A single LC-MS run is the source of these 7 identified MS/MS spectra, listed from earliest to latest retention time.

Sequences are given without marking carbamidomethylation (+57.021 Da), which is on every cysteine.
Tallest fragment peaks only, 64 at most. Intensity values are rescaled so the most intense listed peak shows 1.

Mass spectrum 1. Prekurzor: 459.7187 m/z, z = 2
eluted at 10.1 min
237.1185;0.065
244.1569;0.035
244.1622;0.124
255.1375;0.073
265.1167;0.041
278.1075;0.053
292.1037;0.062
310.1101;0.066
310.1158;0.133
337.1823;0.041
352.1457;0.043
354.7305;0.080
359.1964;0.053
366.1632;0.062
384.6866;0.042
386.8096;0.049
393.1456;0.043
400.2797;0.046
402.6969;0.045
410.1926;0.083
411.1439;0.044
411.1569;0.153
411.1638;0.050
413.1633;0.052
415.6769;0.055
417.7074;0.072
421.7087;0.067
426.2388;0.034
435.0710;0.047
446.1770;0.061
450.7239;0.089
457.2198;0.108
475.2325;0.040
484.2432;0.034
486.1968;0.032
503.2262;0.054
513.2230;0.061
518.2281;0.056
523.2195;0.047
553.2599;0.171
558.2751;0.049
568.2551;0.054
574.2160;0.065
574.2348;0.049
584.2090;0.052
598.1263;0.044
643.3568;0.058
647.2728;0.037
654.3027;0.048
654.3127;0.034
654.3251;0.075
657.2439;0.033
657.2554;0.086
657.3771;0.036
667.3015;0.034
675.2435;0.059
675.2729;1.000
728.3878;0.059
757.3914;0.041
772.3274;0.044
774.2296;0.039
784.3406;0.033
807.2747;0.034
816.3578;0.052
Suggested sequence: TYTHGDPK [0.98]
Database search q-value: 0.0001; Species: Candidatus Lokiarchaeum
Peak assignments:
244.1622  y2
265.1167  b2
310.1158  int. HGD
359.1964  y3
366.1632  b3
411.1638  int. THGD
475.2325  a4
503.2262  b4
654.3251  y6
657.2554  b6-H2O
675.2729  b6
772.3274  b7

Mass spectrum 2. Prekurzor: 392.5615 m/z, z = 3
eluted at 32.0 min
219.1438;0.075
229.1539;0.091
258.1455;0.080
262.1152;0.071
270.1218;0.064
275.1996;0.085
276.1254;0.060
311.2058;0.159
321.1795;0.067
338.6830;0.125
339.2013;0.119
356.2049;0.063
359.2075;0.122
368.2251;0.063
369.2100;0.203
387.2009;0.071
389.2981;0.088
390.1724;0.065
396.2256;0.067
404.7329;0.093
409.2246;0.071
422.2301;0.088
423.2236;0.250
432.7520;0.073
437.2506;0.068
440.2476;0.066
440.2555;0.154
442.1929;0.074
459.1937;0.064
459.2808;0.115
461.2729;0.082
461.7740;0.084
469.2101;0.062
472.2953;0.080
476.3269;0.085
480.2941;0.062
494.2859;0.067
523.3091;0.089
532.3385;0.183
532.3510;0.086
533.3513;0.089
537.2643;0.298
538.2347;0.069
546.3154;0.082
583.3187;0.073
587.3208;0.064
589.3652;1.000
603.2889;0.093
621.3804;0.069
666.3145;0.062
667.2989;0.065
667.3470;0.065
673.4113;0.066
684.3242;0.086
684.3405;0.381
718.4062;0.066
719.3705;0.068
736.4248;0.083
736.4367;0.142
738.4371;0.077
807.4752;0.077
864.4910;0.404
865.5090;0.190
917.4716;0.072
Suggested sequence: TPIGAFGGSLKK [0.90]
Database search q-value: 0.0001; Species: Candidatus Lokiarchaeum
Peak assignments:
258.1455  int. GSL
339.2013  int. PIGA
369.2100  b4
432.7520  y9^2
440.2476  b5
480.2941  y10-H2O^2
532.3510  y5
587.3208  b6
589.3652  y6
736.4367  y7
807.4752  y8
864.4910  y9

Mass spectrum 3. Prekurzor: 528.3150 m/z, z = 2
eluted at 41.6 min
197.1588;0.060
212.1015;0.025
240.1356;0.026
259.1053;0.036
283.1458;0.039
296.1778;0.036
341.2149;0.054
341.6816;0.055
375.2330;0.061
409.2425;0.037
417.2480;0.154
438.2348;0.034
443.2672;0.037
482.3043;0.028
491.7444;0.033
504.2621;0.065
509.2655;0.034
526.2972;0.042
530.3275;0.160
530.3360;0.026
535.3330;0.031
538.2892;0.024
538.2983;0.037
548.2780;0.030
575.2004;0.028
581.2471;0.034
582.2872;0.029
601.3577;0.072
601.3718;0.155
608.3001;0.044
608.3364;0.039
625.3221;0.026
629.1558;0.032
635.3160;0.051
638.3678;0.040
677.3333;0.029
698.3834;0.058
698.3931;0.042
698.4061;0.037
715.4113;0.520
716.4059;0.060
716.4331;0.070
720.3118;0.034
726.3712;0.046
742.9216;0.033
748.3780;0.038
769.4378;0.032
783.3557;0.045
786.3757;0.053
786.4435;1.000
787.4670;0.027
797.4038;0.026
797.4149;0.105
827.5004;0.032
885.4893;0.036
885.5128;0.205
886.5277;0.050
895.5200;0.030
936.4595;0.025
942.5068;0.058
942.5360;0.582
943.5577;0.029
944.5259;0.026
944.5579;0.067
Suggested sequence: IGVANALLER [0.99]
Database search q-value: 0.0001; Species: Candidatus Lokiarchaeum
Peak assignments:
341.2149  b4
417.2480  y3
438.2348  b5-NH3
443.2672  y8^2
509.2655  b6-NH3
526.2972  b6
530.3275  y4
601.3718  y5
698.3834  y6-NH3
715.4113  y6
786.4435  y7
885.5128  y8
942.5360  y9

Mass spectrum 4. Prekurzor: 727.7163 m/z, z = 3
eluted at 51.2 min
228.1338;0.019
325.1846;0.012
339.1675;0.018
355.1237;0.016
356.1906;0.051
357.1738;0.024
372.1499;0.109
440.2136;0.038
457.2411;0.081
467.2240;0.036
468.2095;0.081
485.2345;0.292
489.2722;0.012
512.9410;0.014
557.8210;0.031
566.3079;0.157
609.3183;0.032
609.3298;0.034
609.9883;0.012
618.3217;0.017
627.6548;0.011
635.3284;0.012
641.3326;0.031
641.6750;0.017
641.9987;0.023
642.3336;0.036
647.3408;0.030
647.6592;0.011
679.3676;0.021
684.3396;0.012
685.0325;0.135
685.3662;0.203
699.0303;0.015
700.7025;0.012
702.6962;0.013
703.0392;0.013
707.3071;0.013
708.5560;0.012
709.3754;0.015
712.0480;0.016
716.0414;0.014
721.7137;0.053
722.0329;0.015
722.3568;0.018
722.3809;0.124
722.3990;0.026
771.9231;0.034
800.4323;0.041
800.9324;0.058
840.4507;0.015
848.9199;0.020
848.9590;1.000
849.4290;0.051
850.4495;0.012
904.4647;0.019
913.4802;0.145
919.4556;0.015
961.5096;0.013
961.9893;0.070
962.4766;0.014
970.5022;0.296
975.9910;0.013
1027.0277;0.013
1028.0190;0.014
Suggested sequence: GAINEPGSNNIINRLENLSR [0.90]
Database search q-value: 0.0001; Species: Candidatus Lokiarchaeum
Peak assignments:
228.1338  int. IN
339.1675  b4-NH3
356.1906  b4
457.2411  a5
467.2240  b5-H2O
468.2095  b5-NH3
485.2345  b5
557.8210  y9^2
618.3217  y5
647.3408  y17^3
685.0325  y18^3
685.3662  y18^3 13C
721.7137  parent-H2O^3
771.9231  y13^2
800.4323  y14^2
800.9324  y14^2 13C
840.4507  y15-NH3^2
848.9590  y15^2
913.4802  y16^2
961.9893  y17-NH3^2
970.5022  y17^2

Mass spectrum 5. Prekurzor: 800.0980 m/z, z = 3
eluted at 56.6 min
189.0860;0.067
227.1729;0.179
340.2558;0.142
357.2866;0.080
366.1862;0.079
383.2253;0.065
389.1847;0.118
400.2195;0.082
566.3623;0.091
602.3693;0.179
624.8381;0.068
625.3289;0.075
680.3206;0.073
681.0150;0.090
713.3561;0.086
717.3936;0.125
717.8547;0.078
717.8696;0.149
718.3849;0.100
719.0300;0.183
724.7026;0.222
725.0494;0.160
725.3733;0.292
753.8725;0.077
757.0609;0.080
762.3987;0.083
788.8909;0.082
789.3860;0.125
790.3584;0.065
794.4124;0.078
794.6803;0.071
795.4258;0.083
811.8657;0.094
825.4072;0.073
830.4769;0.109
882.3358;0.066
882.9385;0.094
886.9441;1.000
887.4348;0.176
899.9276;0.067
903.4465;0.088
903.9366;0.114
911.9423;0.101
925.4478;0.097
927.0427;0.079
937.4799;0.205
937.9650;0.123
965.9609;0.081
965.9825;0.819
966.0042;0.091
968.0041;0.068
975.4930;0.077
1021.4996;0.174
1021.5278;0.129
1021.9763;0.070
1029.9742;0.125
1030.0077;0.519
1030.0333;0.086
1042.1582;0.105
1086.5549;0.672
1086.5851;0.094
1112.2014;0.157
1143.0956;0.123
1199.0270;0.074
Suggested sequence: ILLQGTPVAQMTEDAIDGERLK [0.90]
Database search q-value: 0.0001; Species: Bos taurus
Peak assignments:
227.1729  b2
340.2558  b3
400.2195  int. LQGT
602.3693  y5
680.3206  y12-H2O^2
717.3936  y6
724.7026  y20^3
762.3987  y21^3
788.8909  y14^2
789.3860  y14^2 13C
794.4124  parent-NH3^3
830.4769  y7
886.9441  y16^2
937.4799  y17^2
965.9825  y18^2
1021.4996  y19-NH3^2
1030.0077  y19^2
1086.5549  y20^2
1143.0956  y21^2

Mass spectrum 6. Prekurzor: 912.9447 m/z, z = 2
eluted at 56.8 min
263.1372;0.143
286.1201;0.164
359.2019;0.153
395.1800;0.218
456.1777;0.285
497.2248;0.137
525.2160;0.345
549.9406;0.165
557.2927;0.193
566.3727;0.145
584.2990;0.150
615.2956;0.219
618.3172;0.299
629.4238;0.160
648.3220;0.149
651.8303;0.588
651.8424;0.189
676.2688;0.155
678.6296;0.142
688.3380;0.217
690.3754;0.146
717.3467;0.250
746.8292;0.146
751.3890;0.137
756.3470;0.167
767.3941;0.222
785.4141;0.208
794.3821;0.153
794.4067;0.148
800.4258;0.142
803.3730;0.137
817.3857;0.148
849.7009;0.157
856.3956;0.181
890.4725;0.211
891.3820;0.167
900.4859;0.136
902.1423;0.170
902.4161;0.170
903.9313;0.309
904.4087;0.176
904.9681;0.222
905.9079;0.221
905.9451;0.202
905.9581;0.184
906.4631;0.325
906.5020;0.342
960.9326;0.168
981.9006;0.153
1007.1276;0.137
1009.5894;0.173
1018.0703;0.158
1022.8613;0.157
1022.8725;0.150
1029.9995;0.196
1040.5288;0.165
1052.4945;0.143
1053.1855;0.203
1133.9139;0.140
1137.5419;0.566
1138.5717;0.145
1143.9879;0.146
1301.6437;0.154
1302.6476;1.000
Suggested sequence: ISIDQMSNAAFEELEK [0.90]
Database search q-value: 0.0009; Species: Candidatus Lokiarchaeum
Peak assignments:
557.2927  b5
688.3380  b6
756.3470  y13^2
794.3821  y6
856.3956  y15^2
903.9313  parent-H2O^2
904.4087  parent-NH3^2
1137.5419  y10

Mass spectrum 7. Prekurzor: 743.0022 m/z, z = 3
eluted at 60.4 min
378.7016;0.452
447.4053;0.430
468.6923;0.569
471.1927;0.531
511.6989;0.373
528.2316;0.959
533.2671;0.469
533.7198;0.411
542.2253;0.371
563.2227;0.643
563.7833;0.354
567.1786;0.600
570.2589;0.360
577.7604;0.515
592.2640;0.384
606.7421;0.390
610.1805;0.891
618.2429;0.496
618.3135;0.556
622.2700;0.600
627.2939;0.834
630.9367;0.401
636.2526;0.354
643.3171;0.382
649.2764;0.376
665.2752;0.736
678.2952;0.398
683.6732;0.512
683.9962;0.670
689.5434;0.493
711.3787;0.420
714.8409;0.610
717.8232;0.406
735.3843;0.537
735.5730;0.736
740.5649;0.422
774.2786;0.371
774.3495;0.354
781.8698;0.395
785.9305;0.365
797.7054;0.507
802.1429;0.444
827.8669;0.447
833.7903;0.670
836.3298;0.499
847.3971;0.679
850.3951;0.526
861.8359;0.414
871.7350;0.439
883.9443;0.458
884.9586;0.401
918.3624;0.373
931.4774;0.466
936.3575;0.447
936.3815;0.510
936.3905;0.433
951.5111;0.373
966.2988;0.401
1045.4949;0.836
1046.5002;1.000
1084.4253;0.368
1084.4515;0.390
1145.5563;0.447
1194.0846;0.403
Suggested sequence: RESDTMDTFVDSSWYFLK [0.90]
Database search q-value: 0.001; Species: Candidatus Lokiarchaeum
Peak assignments:
378.7016  y5^2
468.6923  b8^2
471.1927  b4-NH3
533.7198  b9-NH3^2
542.2253  b9^2
563.7833  y9-H2O^2
649.2764  b11^2
918.3624  b8-H2O
936.3815  b8
1045.4949  y8
1046.5002  y8 13C

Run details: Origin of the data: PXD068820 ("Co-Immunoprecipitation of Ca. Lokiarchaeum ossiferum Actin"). Taxon: Candidatus Lokiarchaeum ossiferum. The study asks which proteins interact with the archaeal actin homologue (Lokiactin) in the Asgard archaeon Candidatus Lokiarchaeum ossiferum, as part of work on actin-dependent protrusion dynamics and crawling motility. Formaldehyde-crosslinked enrichment cultures were lysed, and Lokiactin complexes were immunoprecipitated with an anti-Lokiactin antibody, with IgG beads as the negative control, in replicate pull-downs. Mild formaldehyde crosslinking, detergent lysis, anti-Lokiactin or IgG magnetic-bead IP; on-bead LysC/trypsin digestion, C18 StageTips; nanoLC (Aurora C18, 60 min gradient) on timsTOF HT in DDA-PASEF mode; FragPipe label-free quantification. Sample conditions: material: formaldehyde-crosslinked cell lysate; treatment: anti-Lokiactin antibody pull-down; extract: immunoprecipitation, on-bead digest. The proteins were cleaved with trypsin. The instrument used was timsTOF HT.